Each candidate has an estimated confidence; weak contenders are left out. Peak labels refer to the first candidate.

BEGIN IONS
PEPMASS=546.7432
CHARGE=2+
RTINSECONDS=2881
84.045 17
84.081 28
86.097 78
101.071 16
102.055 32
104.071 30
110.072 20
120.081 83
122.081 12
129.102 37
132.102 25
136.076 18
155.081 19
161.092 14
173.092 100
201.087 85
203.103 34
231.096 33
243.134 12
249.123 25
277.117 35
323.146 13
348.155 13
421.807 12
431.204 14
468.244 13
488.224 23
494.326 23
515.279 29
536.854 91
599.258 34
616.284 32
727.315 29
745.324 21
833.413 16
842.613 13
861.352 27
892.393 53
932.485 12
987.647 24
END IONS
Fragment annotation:
- 431.204: y3
- 488.224: y4
- 616.284: y5
- 745.324: y6
- 892.393: y7
- 201.087: b2
- 348.155: b3
- 277.117: y2-NH3
- 599.258: y5-NH3
- 727.315: y6-H2O
- 173.092: a2
- 323.146: int QGH
- 84.045: imm(E-H2O)
- 101.071: imm(Q)
- 102.055: imm(E)
- 110.072: imm(H)
- 120.081: imm(F)
Rank 1: AEFEQGHQF
Match probability: 99%
Other contenders: none in contention
Calculated monoisotopic mass: 1091.4672 Da | Explained intensity: 50% | Backbone bonds with an ion: 5 of 8 | Protein: Tripartite motif-containing protein 26 (TRIM26, Q12899) | Residues: 190-198 | Organism: Homo sapiens | Stretches of unproven order: A1-E2, H7-F9

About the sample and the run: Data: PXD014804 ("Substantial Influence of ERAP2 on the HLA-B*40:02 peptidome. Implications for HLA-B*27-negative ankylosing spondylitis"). In terms of species, the sample is from Homo sapiens. Experimental condition: strain: HMy2.C1R transfected with HLA-B*40:02; material: B lymphoblastoid cells; extract: HLA class I-bound peptides (W6/32 immunoaffinity, acid elution). No protease step here; the peptides were measured undigested. Instrument = Q Exactive; fragmentation = HCD.